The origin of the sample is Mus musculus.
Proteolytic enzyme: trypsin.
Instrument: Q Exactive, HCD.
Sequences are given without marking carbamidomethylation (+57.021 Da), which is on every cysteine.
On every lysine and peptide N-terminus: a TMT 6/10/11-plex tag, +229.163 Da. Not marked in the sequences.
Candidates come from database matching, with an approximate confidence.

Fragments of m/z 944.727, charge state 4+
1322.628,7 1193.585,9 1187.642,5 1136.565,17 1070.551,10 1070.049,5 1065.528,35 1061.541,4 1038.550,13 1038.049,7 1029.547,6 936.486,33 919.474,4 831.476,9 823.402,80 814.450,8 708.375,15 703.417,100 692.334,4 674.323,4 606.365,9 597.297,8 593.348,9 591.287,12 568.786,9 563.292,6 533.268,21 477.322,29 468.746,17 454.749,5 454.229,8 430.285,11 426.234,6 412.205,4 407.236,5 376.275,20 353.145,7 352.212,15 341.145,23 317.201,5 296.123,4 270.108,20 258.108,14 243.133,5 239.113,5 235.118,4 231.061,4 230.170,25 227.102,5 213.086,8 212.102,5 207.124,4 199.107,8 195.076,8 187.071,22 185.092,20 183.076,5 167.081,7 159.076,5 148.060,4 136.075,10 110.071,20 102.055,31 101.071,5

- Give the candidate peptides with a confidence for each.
  SLYDDIEAGETTLPGDAIHTM(ox)IENLQPETK
Reliability: good

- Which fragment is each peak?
  imm. Q 101.071
imm. E 102.055
imm. H 110.071
imm. Y 136.075
int(GE-CO) 159.076
int(GE) 187.071
int(PE-CO) 199.107
int(PE) 227.102
cleaved tag 230.170
int(DD) 231.061
int(HT) 239.113
int(IE) 243.133
int(EAG) 258.108
int(PGD) 270.108
b1 317.201
int(PGDA) 341.145
y4²⁺ 352.212
y1 376.275
y5-H2O²⁺ 407.236
b2 430.285
int(PGDAI) 454.229
y2 477.322
int(PGDAIH) 591.287
b3 593.348
y3 606.365
y4 703.417
b4 708.375
y5-NH3 814.450
b5 823.402
y5 831.476
b6 936.486
y17-CH4SO²⁺ 1038.049
y17-CH4SO²⁺+i 1038.550
y17-NH3²⁺ 1061.541
b7 1065.528
y17²⁺ 1070.049
y17²⁺+i 1070.551
b8 1136.565
y8 1187.642
b9 1193.585
b10 1322.628

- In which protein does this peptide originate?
  Collagen alpha-1(XII) chain (Col12a1, Q60847), residues 941 to 970.

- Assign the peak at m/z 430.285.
  m/z 430.285 represents b2, namely the first 2 residues (SL), charge 1+.